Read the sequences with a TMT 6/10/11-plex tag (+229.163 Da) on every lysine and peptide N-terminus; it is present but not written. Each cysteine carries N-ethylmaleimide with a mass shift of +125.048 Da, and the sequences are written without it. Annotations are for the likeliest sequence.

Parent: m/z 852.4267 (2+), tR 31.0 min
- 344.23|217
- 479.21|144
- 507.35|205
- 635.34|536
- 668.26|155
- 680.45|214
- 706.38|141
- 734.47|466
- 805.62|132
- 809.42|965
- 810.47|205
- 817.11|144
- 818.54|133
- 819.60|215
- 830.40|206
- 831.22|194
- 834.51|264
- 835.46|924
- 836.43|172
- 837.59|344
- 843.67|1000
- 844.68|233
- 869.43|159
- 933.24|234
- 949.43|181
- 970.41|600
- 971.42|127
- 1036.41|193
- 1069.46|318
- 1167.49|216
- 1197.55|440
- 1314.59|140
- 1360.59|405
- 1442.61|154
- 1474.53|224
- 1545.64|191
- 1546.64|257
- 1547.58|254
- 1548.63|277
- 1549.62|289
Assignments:
344.23,b1
479.21,a2
507.35,b2
635.34,b3
668.26,y6
706.38,a4
734.47,b4
818.54,b5-NH3
835.46,b5
836.43,b5 13C
843.67,prec-H2O++
869.43,y8
949.43,b6
970.41,y9
971.42,y9 13C
1036.41,b7
1069.46,y10
1167.49,b8
1197.55,y11
1314.59,b9
1360.59,y12
1442.61,b11
First choice: NYQVTNSMFGASR (0.99)
Formula: C70[13C]4H115N20[15N]O23S | Precursor error: +5.2 ppm | Matched intensity: 59% | Taxon: Mus musculus | Residues the ladder does not order: G10-A11, S12-R13

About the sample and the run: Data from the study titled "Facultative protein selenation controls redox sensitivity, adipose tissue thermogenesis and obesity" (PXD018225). Organism: Mus musculus. Digest: trypsin. MS instrument: LTQ Orbitrap Velos | fragmentation: CID. Low-resolution MS/MS; allow 0.5 m/z on fragment masses.